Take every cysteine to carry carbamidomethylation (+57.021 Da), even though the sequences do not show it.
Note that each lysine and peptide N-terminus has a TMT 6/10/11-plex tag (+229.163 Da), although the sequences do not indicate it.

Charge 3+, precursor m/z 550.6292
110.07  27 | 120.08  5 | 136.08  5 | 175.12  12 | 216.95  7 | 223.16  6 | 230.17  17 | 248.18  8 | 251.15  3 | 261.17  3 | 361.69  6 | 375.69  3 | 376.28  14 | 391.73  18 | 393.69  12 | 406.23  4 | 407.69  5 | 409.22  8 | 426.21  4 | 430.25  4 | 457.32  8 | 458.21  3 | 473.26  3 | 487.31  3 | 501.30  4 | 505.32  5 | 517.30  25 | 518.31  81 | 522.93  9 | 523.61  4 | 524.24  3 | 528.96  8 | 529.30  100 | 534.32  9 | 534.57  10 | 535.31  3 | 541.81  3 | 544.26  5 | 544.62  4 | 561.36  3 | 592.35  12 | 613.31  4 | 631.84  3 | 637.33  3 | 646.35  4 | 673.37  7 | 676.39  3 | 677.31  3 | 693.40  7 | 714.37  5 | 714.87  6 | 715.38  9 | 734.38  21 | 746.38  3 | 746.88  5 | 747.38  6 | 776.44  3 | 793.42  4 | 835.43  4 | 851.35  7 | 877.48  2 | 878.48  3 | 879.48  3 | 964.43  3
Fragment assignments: 376.28 = y1 | 505.32 = y2 | 592.35 = y3 | 693.40 = y4 | 487.31 = y2-H2O | 776.44 = y5-CH4SO | 646.35 = b4-NH3 | 793.42 = b5-NH3 | 529.30 = parent-CH4SO+++ | 544.62 = parent-H2O+++ | 120.08 = imm. F | 136.08 = imm. Y | 230.17 = cleaved tag
Ranking:
#1 RYGGFM[+15.9949]TSEK (high, 90%)
Modified residues: oxidation on M6
Molecular formula: C67[13C]8H118N16[15N]2O21S
Precursor error: +0.5 ppm
Explained intensity: 31%
Bonds covered: 4 of 9
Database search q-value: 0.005
Source protein: Pro-opiomelanocortin (Pomc, P01194)
Location: 204-213
Protein's organism: Rattus norvegicus
Neutral mass: 1648.866 Da
Residues whose order the peaks leave open: R1-M6
Looks chimeric with: NEM[+15.9949]GHTPLDYAR (3+), giving 175.12 = y1 | 409.22 = y3 | 473.26 = b2 | 524.24 = y4 | 637.33 = y5 | 677.31 = b4 | 734.38 = y6 | 835.43 = y7

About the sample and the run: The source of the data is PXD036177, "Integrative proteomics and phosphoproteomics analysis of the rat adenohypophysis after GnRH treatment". The sample was sourced from Rattus norvegicus. The sample: material: adenohypophysis; multiplexed conditions: negative control and GnRH (gonadorelin) treated. Proteolysis: trypsin. The fragmentation method was HCD, and the measurements were made on Q Exactive HF.